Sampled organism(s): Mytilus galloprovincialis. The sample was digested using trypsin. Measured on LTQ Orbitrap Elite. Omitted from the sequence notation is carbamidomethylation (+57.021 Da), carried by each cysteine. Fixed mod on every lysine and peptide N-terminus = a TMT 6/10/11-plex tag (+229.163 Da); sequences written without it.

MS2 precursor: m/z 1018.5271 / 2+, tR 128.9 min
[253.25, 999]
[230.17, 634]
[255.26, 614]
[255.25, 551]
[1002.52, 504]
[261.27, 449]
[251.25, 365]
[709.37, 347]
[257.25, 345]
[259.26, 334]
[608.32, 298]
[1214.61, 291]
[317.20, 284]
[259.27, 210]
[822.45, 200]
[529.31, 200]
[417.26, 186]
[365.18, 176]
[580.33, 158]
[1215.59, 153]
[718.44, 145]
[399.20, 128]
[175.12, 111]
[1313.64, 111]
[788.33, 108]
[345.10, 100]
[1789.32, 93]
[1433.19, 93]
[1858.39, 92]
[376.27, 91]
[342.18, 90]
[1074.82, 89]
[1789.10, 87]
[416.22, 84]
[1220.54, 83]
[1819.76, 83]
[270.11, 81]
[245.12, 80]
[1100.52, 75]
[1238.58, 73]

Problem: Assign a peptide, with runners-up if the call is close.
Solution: SQYTLPDGSSIELGPSR 99%

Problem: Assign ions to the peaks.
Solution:
175.12 y1
416.22 y4
529.31 y5
1002.52 y10
1214.61 y12
317.20 b1
608.32 b3
709.37 b4
822.45 b5
245.12 y2-17
342.18 y3-17
399.20 y4-17
1100.52 y11-17
417.26 a2
580.33 a3
270.11 PDG internal
230.17 whole tag